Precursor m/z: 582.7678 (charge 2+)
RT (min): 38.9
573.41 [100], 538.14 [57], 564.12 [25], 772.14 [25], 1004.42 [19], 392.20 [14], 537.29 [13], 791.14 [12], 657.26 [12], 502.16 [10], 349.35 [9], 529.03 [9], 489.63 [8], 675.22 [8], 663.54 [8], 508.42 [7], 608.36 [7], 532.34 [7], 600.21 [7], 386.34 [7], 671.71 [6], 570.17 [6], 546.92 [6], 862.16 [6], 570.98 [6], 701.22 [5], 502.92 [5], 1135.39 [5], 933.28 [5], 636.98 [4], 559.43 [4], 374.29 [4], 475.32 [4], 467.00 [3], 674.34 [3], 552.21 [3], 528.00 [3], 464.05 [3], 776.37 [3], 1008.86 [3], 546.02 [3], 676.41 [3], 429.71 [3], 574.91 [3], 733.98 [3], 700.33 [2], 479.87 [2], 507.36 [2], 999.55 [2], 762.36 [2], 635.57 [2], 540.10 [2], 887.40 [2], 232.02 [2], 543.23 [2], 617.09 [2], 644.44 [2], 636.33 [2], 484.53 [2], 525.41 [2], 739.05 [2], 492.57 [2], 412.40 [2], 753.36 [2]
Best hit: GYGGEGAAGAAAAAA (0.99)
Modified residues: none
Monoisotopic mass: 1163.5207 Da
Explained intensity: 17%
Cleavages seen: 6 of 14
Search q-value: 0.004
Source protein: Major ampullate spidroin 3C variant 1 (MaSp3C1, A0A8X6USJ2)
Species: Nephila pilipes
Specificity: one end was not made by the enzyme
Residues whose order the peaks leave open: G1-G3, G4-E5, G6-A8, G9-A10
Peaks accounted for: y3 (232.02) | y5 (374.29) | y7 (502.16) | y10 (701.22) | y12 (887.40) | b5 (464.05) | b10 (791.14) | b12 (933.28) | b13 (1004.42) | a7 (564.12)

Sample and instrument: This one is from Nephila pilipes. Sample conditions: material: dragline silk. Proteins were proteolysed with trypsin. Which instrument? LTQ Orbitrap. Fragment tolerance: 0.5 m/z.